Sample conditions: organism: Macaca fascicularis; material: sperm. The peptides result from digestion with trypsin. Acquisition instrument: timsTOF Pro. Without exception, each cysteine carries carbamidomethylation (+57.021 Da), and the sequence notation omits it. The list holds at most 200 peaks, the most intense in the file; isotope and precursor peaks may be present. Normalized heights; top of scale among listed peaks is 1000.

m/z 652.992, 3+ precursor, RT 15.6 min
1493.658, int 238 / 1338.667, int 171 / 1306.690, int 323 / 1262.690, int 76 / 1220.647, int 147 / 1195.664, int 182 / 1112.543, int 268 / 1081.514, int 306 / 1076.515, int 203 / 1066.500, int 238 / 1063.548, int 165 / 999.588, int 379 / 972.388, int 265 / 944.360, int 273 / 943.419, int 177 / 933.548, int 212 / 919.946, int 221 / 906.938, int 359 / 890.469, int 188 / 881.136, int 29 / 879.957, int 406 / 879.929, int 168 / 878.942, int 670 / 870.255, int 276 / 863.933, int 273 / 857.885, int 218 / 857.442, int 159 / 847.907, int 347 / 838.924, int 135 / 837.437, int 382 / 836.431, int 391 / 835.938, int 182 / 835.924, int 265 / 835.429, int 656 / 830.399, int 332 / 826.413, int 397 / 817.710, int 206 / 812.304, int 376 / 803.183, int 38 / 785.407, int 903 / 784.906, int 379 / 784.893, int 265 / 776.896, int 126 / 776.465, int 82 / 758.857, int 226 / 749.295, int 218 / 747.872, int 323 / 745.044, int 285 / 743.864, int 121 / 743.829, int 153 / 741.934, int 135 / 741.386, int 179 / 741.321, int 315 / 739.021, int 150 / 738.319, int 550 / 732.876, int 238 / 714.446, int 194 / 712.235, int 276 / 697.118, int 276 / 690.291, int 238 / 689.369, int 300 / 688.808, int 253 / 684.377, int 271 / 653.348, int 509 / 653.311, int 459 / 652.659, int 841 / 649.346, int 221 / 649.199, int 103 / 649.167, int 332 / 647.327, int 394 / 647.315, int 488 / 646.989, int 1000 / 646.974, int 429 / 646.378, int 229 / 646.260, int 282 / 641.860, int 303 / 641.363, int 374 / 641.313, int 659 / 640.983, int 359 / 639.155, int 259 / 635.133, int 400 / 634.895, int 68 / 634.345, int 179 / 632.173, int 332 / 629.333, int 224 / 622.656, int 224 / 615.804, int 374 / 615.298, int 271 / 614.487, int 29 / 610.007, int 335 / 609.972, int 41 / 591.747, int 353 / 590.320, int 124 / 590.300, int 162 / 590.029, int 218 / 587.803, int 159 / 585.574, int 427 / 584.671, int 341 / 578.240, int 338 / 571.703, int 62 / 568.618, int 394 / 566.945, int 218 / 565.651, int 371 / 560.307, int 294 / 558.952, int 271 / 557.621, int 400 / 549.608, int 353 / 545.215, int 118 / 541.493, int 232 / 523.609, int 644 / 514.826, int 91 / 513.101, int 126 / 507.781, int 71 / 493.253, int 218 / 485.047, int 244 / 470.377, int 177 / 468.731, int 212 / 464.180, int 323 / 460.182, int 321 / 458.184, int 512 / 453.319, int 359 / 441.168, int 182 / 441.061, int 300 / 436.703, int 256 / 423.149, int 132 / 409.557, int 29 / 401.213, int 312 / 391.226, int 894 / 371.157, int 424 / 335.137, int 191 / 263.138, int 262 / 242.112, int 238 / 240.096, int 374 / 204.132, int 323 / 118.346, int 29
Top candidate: EASTSNSSGHERPLIKPF - probable
Chemical formula: C84H133N25O29
Calculated mass: 1955.9701 Da
Bond coverage: 9 of 17
Termini: one end was not made by the enzyme
Order taken from the database: E1-A2, S7-H10, E11-R12, P13-I15, P17-F18
Fragment matches: 263.138 (y2), 391.226 (y3), 714.446 (y6), 999.588 (y8), 684.377 (y12^2), 741.386 (y13^2), 784.906 (y14^2), 835.429 (y15^2), 878.942 (y16^2), 847.907 (b16^2), 560.307 (y9-NH3^2), 1262.690 (y11-H2O), 732.876 (y13-NH3^2), 826.413 (y15-H2O^2), 371.157 (b4-H2O), 458.184 (b5-H2O), 838.924 (b16-H2O^2), 646.989 (prec-H2O^3), 647.327 (prec-H2O^3 13C), 835.924 (y15^2 13C), 835.938 (y15^2 13C), 836.431 (y15^2 13C2)